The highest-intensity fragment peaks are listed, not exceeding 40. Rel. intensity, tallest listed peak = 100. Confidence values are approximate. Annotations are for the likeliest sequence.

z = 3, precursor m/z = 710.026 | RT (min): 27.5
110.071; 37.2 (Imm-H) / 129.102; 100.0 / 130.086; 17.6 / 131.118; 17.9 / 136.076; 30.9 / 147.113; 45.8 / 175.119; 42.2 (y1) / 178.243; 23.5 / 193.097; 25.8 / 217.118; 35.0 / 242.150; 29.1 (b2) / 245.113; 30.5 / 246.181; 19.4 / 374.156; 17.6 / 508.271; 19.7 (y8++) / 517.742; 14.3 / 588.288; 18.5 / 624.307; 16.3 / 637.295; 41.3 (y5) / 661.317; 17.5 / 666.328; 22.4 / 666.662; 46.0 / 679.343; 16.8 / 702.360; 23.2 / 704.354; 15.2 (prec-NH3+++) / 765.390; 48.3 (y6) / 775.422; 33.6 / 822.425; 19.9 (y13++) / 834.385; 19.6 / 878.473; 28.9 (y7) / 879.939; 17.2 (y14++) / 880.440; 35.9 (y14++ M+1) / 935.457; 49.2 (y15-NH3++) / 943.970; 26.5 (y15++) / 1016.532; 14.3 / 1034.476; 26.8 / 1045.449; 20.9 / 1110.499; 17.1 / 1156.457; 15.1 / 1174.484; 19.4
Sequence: IQQDKEEIEHLKFEADR
Estimated probability: 99%
PTMs: none
Calculated monoisotopic mass: 2127.0596 Da
Protein match: Chaperone protein ClpB (clpB, A0A2G9IGD8)
Observed mass: 2127.056 Da

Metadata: Species sampled: Prevotella intermedia ATCC 25611 = DSM 20706. Sample details: strain: ATCC 25611; medium: brain-heart infusion and tryptic soy broth with hemin, vitamin K and cysteine; time: 24 h growth. Protease used: trypsin. The mass spectrometer was Orbitrap Fusion Lumos.